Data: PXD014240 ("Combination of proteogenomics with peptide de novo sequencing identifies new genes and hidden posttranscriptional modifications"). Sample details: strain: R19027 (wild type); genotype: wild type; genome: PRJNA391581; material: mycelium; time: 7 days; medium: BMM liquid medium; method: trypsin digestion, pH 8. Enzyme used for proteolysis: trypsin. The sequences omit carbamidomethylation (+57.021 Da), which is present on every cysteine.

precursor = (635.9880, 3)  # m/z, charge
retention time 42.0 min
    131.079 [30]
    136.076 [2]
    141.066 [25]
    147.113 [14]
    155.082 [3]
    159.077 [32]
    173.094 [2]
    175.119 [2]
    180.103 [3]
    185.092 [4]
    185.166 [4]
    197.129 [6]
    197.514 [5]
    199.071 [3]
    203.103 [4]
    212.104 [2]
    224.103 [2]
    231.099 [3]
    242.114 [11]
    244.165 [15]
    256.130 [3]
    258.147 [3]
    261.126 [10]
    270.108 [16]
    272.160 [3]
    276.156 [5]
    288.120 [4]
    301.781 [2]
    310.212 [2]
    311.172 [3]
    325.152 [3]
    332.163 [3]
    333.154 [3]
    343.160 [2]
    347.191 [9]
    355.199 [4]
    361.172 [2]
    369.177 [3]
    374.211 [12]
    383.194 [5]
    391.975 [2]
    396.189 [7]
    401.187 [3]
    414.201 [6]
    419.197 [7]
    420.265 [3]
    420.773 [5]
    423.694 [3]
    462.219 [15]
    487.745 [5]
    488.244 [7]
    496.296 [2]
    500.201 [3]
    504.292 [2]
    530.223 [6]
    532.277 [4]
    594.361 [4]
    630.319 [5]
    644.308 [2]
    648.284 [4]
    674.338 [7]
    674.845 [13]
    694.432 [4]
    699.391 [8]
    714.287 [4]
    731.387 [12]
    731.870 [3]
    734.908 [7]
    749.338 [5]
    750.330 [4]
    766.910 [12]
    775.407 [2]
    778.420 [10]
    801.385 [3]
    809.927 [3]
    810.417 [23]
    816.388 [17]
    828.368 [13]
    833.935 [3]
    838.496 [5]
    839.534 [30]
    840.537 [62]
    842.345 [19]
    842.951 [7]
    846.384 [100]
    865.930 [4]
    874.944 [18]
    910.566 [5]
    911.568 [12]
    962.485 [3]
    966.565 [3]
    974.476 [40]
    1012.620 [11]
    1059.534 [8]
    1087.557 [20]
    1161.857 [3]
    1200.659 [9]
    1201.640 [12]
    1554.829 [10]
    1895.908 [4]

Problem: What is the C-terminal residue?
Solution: Lysine, i.e. K.

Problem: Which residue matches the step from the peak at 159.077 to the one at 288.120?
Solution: Observed difference: 129.043. Matching residue: glutamate (E). Residue mass: 129.043.

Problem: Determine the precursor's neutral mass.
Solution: From (m/z − 1.00728) × 3 we get 1904.942 Da.

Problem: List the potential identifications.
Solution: GTESALM[Oxidation]IIKPTADDAEK - almost certain, 99%

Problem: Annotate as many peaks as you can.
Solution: y1 +K 147.11 | y2 +E 276.16 | y3 +A 347.19 | y4 +D 462.22 | y6 +AD 648.28 | y7 +T 749.34 | y8 +P 846.38 | y8(2+) 423.69 | y9 +K 974.48 | y9(2+) 487.75 | y10 +I 1087.56 | y11 +I 1200.66 | y12(2+) +M[Oxidation] 674.34 | y15(2+) +SAL 809.93 | b2 +GT 159.08 | b3 +E 288.12 | y2-H2O 258.15 | y8-H2O 828.37 | y16-NH3(2+) 865.93 | b2-H2O 141.07 | b3-H2O 270.11 | b8-H2O 801.39 | a2 131.08 | p-NH3(3+) 630.32 | int(TA-H2O) 155.08 | int(TA) 173.09 | int(TE-CO) 203.10 | int(TE) 231.10 | int(LM[Oxidation]) 261.13 | int(SAL) 272.16 | int(ALM[Oxidation]) 332.16 | int(LM[Oxidation]I) 374.21 | int(SALM[Oxidation]) 419.20 | int(PTADD) 500.20

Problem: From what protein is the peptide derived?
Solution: 5-oxoprolinase (SMACR_03136, A0A8S8ZXX1), residues 612 to 629.

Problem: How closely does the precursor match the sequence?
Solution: Theory gives m/z 635.9873; the error is then +1.1 ppm.

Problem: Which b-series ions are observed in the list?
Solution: b2 and b3.

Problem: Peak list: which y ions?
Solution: y1, y2, y3, y4, y6, y7, y8, y9, y10, y11, y12 and y15.